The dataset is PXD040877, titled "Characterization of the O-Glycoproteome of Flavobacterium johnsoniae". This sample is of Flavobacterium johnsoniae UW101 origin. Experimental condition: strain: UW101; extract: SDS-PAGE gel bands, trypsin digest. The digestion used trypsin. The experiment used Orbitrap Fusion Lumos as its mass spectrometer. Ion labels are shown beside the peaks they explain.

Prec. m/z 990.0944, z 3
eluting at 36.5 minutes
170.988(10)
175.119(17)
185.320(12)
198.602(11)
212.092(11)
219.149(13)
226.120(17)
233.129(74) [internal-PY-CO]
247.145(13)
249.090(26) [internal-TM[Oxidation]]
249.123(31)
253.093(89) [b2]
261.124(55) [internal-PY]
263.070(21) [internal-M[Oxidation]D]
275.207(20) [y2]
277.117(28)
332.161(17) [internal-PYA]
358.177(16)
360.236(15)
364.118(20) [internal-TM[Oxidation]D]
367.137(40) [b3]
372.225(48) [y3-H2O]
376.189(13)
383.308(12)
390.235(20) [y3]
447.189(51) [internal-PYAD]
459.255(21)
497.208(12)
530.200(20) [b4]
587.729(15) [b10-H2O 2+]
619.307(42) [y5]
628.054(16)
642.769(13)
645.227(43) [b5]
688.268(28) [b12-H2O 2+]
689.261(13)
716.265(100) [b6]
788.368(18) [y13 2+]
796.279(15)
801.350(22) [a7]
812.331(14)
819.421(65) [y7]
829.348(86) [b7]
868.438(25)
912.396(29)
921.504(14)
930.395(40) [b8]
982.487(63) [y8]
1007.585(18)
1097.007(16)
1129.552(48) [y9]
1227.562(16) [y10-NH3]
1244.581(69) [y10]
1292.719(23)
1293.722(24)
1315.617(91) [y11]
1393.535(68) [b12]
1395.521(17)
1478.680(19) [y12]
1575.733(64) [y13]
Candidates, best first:
- DHNYDALTM[Oxidation]DSNPYADFYSINDDKK (0.99)
PTMs: oxidation on M9 | Molecular formula: C128H182N32O48S | Calculated monoisotopic mass: 2967.2505 Da | Mass error: +3.7 ppm | Backbone bonds with an ion: 17 of 24 | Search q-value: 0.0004 | Taxon: Flavobacterium johnsoniae | Measured neutral mass: 2967.261 Da | Order not shown by the fragments: D1-H2, M9-N12, S19-I20, N21-D22